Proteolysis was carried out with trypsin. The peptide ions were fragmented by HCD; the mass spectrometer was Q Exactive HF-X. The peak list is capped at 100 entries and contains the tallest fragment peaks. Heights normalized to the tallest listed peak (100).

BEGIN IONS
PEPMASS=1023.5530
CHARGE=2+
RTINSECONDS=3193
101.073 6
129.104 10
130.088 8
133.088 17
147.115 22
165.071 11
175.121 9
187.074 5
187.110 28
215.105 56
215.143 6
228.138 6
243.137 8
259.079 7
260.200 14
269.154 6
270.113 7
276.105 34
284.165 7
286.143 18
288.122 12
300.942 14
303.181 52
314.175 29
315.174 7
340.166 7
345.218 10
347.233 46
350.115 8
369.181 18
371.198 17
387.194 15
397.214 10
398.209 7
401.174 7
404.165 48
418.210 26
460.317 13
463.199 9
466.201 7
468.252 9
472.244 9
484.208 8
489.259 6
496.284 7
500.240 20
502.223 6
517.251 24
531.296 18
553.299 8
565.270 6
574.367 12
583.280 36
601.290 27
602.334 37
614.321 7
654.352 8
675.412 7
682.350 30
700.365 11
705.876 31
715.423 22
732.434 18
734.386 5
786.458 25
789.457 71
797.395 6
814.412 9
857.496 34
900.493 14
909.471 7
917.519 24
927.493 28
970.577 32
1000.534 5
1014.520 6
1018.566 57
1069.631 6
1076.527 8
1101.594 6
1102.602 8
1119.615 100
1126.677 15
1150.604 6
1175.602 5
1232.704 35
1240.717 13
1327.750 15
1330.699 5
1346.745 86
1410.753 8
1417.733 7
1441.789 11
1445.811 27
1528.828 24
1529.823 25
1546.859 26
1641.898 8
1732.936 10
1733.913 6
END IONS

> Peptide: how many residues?
Its length is 20 residues.

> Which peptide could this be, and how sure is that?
{"DVVGETVNLTTQGGTNLSLK": 0.99}

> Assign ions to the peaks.
147.12 = y1, 260.20 = y2, 347.23 = y3, 460.32 = y4, 574.37 = y5, 675.41 = y6, 732.43 = y7, 789.46 = y8, 917.52 = y9, 1018.57 = y10, 1119.62 = y11, 1232.70 = y12, 1346.75 = y13, 1445.81 = y14, 1546.86 = y15, 1732.94 = y17, 215.11 = b2, 314.18 = b3, 371.20 = b4, 500.24 = b5, 601.29 = b6, 700.37 = b7, 814.41 = b8, 927.49 = b9, 129.10 = y1-H2O, 130.09 = y1-NH3, 900.49 = y9-NH3, 1529.82 = y15-NH3, 583.28 = b6-H2O, 682.35 = b7-H2O, 909.47 = b9-H2O, 187.11 = a2, 472.24 = a5, 187.07 = int(GE), 215.14 = int(LT), 228.14 = int(NL), 270.11 = int(GET-H2O), 286.14 = int(VGE), 288.12 = int(GET), 387.19 = int(VGET), 101.07 = imm. Q
Likely co-fragmented peptide: M(ox)QQLSNSNGVIAALAIDQR/2 at m/z 1023.04, with 175.12 = y1, 276.11 = b2, 303.18 = y2, 404.17 = b3, 418.21 = y3, 517.25 = b4, 531.30 = y4, 602.33 = y5, 715.42 = y6, 786.46 = y7, 857.50 = y8, 970.58 = y9, 1126.68 = y11, 1240.72 = y12, 1327.75 = y13, 1441.79 = y14, 1528.83 = y15